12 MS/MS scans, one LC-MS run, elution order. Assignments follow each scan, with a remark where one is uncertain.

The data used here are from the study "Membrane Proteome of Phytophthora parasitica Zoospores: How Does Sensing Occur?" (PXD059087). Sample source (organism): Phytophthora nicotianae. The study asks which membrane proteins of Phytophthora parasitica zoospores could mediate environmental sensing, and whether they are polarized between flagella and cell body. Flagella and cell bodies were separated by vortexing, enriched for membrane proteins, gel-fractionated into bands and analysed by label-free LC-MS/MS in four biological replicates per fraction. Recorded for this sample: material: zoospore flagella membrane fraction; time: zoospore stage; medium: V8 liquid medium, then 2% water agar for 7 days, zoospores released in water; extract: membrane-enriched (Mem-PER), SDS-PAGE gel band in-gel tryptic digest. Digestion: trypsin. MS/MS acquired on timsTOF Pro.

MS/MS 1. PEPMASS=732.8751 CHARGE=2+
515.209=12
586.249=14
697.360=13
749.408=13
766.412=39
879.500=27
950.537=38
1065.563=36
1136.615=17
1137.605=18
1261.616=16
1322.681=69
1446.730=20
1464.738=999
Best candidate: AAADADALYKAGE[Methyl]GK
Estimated probability: 0.55
Runners-up: AAADADALYK[Methyl]AGEGK [0.35]
The peaks do not settle the modification site.
Fragment matches for the leading candidate: 766.41: y7 | 879.50: y8 | 950.54: y9 | 1065.56: y10 | 1136.62: y11 | 1322.68: y13 | 697.36: y14 2+ | 515.21: b6 | 586.25: b7 | 1261.62: b13 | 1464.74: precursor

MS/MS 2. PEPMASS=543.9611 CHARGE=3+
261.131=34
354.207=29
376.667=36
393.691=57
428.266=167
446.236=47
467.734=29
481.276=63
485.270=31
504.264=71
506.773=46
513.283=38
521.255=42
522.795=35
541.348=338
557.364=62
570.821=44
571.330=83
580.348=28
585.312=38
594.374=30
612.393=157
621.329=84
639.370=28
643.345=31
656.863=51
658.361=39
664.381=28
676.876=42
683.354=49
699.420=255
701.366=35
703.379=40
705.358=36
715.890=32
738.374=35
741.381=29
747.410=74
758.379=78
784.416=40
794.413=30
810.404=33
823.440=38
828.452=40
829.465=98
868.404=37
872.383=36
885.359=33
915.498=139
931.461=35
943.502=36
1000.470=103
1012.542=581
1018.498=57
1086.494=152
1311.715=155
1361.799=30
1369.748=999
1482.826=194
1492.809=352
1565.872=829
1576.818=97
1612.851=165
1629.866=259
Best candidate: M[Oxidation]LGATKPSESALGT[Dehydrated]IR
Estimated probability: 0.85
Runners-up: -
Precursor mass error: +3.6 ppm; Cleavages seen: 11 of 15; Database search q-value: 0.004
Fragment matches: 428.27: y4 | 541.35: y5 | 612.39: y6 | 699.42: y7 | 828.45: y8 | 915.50: y9 | 1012.54: y10 | 506.77: y10 2+ | 570.82: y11 2+ | 656.86: y13 2+ | 1369.75: y14 | 1482.83: y15 | 261.13: b2 | 931.46: b9 | 1018.50: b10 | 354.21: y3-NH3 | 594.37: y6-H2O | 784.42: b8-H2O | 1000.47: b10-H2O | 1629.87: precursor

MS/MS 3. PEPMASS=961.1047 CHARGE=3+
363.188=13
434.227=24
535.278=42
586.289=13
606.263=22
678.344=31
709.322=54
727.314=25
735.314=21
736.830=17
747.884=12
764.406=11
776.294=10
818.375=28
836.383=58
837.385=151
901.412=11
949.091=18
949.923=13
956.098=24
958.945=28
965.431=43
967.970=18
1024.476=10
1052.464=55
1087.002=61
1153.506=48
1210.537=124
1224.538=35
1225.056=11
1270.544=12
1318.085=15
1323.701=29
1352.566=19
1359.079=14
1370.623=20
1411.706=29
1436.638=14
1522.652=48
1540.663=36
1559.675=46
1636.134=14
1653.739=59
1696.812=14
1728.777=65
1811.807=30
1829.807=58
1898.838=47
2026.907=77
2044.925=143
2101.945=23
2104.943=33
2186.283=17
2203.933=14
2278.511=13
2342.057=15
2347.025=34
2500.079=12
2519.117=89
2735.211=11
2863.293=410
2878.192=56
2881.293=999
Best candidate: KYTDGIC[Carbamidomethyl]GSGETTTSLGTSQGAC[Propionamide]TADTK
Estimated probability: 0.40
Runners-up: -
Fragment matches: 363.19: y3 | 434.23: y4 | 535.28: y5 | 709.32: y6 | 837.39: y8 | 965.43: y9 | 1052.46: y10 | 1153.51: y11 | 1210.54: y12 | 2203.93: y22 | 678.34: b6 | 836.38: b16 2+ | 1728.78: b17 | 1829.81: b18 | 958.95: b19 2+ | 2044.93: b20 | 2101.95: b21 | 1087.00: b22 2+ | 2347.03: b23 | 1224.54: b24 2+ | 2519.12: b25 | 2735.21: b27 | 1352.57: b13-H2O | 727.31: b14-H2O 2+ | 1540.66: b15-H2O | 1653.74: b16-H2O | 1811.81: b18-H2O | 1898.84: b19-H2O | 949.92: b19-H2O 2+ | 2026.91: b20-H2O | 1359.08: b27-H2O 2+ | 2881.29: precursor

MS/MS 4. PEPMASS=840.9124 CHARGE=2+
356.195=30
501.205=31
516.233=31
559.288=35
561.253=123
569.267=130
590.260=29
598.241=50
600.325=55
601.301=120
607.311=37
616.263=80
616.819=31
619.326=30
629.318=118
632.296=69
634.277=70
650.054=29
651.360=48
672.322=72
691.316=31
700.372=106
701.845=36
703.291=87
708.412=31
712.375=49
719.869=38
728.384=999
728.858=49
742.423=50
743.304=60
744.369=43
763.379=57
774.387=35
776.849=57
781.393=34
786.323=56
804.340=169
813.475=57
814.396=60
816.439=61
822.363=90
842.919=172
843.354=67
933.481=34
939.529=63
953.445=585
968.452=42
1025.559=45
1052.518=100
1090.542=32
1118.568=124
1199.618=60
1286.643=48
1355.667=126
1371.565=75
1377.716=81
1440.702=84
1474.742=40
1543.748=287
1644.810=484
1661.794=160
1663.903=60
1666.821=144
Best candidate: KEEEIVIPSSSSSTST
Estimated probability: 0.98
Runners-up: -
Precursor mass error: +0.1 ppm; Cleavages seen: 9 of 15; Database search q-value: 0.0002
Fragment matches: 743.30: y8 | 953.45: y10 | 1052.52: y11 | 516.23: b4 | 629.32: b5 | 728.38: b6 | 1025.56: b9 | 1199.62: b11 | 600.33: b11 2+ | 1286.64: b12 | 1474.74: b14 | 781.39: b15 2+ | 822.36: y9-H2O | 1355.67: b13-H2O | 728.86: b14-H2O 2+ | 1543.75: b15-H2O

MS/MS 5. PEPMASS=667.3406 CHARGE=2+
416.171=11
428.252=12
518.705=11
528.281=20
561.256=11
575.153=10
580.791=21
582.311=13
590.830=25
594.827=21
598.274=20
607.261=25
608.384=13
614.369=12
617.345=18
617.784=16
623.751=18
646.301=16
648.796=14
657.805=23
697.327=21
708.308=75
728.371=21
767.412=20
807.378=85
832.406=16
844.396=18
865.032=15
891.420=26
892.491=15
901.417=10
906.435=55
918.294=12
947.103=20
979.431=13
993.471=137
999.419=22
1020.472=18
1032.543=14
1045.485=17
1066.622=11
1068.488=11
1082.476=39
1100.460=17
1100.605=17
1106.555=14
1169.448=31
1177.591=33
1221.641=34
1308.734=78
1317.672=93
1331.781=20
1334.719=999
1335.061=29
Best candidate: VGALSVVTDSKEE
Estimated probability: 0.90
Runners-up: -
Precursor mass error: -8.0 ppm; Cleavages seen: 7 of 12; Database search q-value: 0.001
Fragment matches: 607.26: y5 | 708.31: y6 | 807.38: y7 | 906.44: y8 | 993.47: y9 | 1106.56: y10 | 1177.59: y11 | 428.25: b5 | 580.79: y11-NH3 2+ | 608.38: b7-H2O

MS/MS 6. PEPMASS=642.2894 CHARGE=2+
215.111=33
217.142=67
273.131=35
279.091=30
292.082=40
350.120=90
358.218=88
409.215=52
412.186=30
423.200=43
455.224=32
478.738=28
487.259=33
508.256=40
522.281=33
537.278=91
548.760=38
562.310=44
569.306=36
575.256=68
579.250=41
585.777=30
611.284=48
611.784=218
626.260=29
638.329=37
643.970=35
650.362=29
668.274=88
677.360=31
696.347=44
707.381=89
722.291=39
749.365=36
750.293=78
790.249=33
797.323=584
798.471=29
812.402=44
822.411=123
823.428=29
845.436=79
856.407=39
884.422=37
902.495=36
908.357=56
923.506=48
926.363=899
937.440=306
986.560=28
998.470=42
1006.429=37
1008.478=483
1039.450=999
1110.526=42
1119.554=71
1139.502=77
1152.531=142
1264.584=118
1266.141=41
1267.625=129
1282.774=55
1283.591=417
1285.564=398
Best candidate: MLIEQ[Deamidated]C[Carbamidomethyl]TEMK
Estimated probability: 0.99
Runners-up: -
Precursor mass error: +2.7 ppm; Cleavages seen: 6 of 9; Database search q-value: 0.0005
Fragment matches: 668.27: y5 | 797.32: y6 | 926.36: y7 | 1039.45: y8 | 1152.53: y9 | 358.22: b3 | 487.26: b4 | 1006.43: b8 | 908.36: y7-H2O

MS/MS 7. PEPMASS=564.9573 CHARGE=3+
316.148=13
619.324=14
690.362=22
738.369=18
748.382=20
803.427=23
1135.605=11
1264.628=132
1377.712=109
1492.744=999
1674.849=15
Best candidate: SLDIERPTYTNLN[Deamidated]R
Estimated probability: 0.40
Runners-up: SLDIERPTYTN[Deamidated]LNR [0.35]
The peaks do not settle the modification site.
Fragment matches for the leading candidate: 1135.61: y9 | 1264.63: y10 | 1377.71: y11 | 1492.74: y12 | 803.43: y13 2+ | 316.15: b3 | 738.37: y12-NH3 2+

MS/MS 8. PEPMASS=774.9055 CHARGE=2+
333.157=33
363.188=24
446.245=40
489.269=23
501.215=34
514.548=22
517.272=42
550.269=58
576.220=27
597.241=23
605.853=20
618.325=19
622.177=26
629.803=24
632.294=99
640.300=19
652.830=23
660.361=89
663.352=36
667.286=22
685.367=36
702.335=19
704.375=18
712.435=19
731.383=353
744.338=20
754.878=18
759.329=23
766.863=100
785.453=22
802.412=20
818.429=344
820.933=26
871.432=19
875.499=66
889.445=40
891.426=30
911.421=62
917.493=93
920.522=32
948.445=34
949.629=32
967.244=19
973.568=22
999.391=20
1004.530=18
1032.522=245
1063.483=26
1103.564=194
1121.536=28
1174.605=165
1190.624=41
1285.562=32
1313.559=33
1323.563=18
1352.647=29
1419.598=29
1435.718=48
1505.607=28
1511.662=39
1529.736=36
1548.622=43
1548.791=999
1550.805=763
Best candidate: IGGFAADVSAPTVSEK
Estimated probability: 0.99
Runners-up: -
Precursor mass error: +8.6 ppm; Cleavages seen: 8 of 15; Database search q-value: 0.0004
Fragment matches: 363.19: y3 | 660.36: y6 | 818.43: y8 | 917.49: y9 | 1032.52: y10 | 1103.56: y11 | 1174.61: y12 | 1435.72: y15 | 446.25: b5 | 517.27: b6 | 632.29: b7 | 731.38: b8 | 889.45: b10 | 652.83: y13-NH3 2+ | 871.43: b10-H2O | 1548.79: precursor | 333.16: int(GGFA)

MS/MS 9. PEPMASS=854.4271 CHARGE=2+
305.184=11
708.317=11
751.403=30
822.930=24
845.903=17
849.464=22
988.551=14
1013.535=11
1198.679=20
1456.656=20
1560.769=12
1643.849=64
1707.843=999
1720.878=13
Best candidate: FM[Oxidation]SQ[Deamidated]PLHVAEVFTGK
Estimated probability: 0.35
Runners-up: FM[Oxidation]SQPLHVAEVFTGK via the M+1 peak [0.05]
Deamidation and a 13C precursor both add about 1 Da.
Fragment matches for the leading candidate: 305.18: y3 | 751.40: y7 | 1560.77: y14 | 845.90: precursor-NH3 2+ | 1707.84: precursor

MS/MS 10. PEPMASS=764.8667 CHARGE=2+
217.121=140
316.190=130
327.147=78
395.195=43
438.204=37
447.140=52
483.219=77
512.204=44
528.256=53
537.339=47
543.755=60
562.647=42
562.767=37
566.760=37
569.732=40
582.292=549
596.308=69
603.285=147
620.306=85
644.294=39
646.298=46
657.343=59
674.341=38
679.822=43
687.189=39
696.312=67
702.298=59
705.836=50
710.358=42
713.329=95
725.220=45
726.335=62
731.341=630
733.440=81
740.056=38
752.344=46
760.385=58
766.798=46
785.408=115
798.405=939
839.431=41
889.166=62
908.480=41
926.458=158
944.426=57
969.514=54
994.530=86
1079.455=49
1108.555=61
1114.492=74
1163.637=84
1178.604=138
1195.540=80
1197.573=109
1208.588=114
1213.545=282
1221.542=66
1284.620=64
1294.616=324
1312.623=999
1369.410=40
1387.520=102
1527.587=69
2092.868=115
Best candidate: LSTDWQPNDGVVPT
Estimated probability: 0.85
Runners-up: -
Precursor mass error: -1.1 ppm; Cleavages seen: 5 of 13; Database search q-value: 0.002
Fragment matches: 217.12: y2 | 316.19: y3 | 798.41: y8 | 926.46: y9 | 603.29: b5 | 731.34: b6 | 1114.49: b10 | 1213.55: b11 | 1312.62: b12 | 713.33: b6-H2O | 1195.54: b11-H2O | 1294.62: b12-H2O | 582.29: int(PNDGVV)

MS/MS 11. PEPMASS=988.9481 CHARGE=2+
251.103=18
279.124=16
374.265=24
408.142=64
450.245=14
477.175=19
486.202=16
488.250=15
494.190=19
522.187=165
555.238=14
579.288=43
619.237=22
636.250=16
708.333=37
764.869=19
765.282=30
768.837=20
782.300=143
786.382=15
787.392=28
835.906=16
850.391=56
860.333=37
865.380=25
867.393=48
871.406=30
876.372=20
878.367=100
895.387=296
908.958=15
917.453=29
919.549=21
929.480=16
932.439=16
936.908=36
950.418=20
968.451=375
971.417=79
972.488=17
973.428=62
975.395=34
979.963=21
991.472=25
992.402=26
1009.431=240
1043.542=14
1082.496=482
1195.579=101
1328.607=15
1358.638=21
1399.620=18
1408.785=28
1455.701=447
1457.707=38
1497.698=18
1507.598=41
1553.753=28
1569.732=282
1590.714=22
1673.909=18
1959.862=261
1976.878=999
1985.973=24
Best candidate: DYENPYINPYEEFQR
Estimated probability: 0.99
Runners-up: -
Precursor mass error: +11.5 ppm; Cleavages seen: 10 of 14; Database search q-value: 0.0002
Fragment matches: 450.25: y3 | 579.29: y4 | 708.33: y5 | 871.41: y6 | 968.45: y7 | 1082.50: y8 | 1195.58: y9 | 1358.64: y10 | 1455.70: y11 | 1569.73: y12 | 408.14: b3 | 522.19: b4 | 619.24: b5 | 782.30: b6 | 895.39: b7 | 1009.43: b8 | 765.28: b6-NH3 | 878.37: b7-NH3 | 992.40: b8-NH3 | 251.10: a2 | 494.19: a4 | 867.39: a7 | 1976.88: precursor | 488.25: int(NPYI)

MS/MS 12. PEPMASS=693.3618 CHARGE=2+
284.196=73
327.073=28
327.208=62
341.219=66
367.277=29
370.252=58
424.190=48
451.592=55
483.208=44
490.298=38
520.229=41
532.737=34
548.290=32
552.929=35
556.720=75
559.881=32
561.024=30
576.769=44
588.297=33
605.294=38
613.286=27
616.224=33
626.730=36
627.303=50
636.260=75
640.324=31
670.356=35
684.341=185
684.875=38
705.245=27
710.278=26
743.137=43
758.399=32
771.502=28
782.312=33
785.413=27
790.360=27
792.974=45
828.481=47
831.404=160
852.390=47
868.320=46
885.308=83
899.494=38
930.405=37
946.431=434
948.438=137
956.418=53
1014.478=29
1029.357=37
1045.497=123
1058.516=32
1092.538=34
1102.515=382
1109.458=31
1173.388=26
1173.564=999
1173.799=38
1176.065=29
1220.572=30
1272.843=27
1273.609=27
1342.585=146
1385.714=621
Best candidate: IVAGVDFGGEFFK
Estimated probability: 0.99
Runners-up: -
Precursor mass error: +4.6 ppm; Cleavages seen: 8 of 12; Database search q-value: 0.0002
Fragment matches: 627.30: y5 | 684.34: y6 | 831.40: y7 | 946.43: y8 | 1045.50: y9 | 1102.52: y10 | 1173.56: y11 | 284.20: b3 | 341.22: b4 | 1092.54: b11 | 1385.71: precursor | 424.19: int(EFF)